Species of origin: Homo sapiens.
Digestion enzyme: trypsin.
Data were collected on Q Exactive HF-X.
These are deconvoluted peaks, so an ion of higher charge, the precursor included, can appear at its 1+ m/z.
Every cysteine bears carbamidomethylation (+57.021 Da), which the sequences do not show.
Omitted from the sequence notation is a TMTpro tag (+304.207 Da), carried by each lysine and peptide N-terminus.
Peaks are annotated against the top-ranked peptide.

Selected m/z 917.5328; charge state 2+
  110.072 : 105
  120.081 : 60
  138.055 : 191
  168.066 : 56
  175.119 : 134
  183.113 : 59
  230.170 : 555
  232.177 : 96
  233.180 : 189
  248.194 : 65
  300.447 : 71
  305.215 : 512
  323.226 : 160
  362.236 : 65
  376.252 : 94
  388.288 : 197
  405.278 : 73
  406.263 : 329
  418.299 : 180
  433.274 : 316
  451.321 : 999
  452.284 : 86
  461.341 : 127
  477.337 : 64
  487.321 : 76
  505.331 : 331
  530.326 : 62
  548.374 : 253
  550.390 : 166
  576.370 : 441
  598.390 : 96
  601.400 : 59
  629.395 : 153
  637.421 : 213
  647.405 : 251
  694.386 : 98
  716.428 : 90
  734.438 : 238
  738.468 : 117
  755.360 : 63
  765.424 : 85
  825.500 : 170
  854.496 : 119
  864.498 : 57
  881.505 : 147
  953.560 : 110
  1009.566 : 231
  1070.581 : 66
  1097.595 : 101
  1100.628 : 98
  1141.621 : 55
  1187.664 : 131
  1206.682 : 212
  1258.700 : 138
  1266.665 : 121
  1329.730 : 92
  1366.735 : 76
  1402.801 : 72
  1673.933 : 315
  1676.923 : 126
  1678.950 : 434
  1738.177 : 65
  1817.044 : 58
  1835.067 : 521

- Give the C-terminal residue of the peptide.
  K, that is, lysine.

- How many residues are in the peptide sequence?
  It has 12 residues.

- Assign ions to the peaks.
  120.081 immonium F, 305.215 intact tag, 406.263 b1, 451.321 y1, 477.337 a2, 487.321 b2-H2O, 505.331 b2, 548.374 a3, 550.390 y2, 576.370 b3, 629.395 b4-H2O, 637.421 y3, 647.405 b4, 716.428 b5-H2O, 734.438 b5, 738.468 y4, 825.500 y5, 881.505 b6, 953.560 y6, 1009.566 b7, 1100.628 y7, 1187.664 y8, 1258.700 y9, 1266.665 b10-H2O, 1329.730 y10

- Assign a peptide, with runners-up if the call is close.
  TVAASFQSTSVK [0.99]

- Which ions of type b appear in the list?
  b1, b2, b3, b4, b5, b6 and b7.

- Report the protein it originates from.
  LIM domain and actin-binding protein 1 (LIMA1, Q9UHB6), residues 592 to 603.

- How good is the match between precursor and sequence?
  The calculated m/z comes out at 917.5319, for an error of +0.9 ppm.

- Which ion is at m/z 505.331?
  The ion at m/z 505.331 is b2, corresponding to the first 2 residues (TV), charge 1+.